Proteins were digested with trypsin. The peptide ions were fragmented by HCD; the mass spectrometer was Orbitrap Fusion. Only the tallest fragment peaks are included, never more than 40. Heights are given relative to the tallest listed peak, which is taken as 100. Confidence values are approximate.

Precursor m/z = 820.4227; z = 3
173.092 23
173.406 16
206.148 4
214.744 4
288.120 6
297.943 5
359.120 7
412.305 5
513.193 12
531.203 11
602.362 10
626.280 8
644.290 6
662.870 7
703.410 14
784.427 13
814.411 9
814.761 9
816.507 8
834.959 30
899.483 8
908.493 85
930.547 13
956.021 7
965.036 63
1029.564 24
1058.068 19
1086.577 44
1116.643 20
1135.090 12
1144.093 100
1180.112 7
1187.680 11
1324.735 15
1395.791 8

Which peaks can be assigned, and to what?
602.362 → y6
703.410 → y7
816.507 → y8
930.547 → y9
1116.643 → y11
1187.680 → y12
1324.735 → y13
662.870 → y13++
1395.791 → y14
784.427 → y16++
834.959 → y17++
908.493 → y18++
965.036 → y19++
1029.564 → y20++
1058.068 → y21++
1086.577 → y22++
1144.093 → y23++
173.092 → b2
288.120 → b3
531.203 → b6
644.290 → b7
899.483 → y18-H2O++
956.021 → y19-H2O++
1135.090 → y23-H2O++
513.193 → b6-H2O
626.280 → b7-H2O
814.411 → p-H2O+++
814.761 → p-NH3+++
359.120 → internal DGGQ[+0.9840]

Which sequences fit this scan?
TADGGQ[+0.9840]IFTTAAHASVNLTGLSVAR, probability 98%

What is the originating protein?
Ycf48-like protein (hcf1363, A0A0D8FRF0), residues 96 to 120.

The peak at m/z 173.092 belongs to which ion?
It is b2 at m/z 173.092: the first 2 residues (TA), charge 1+.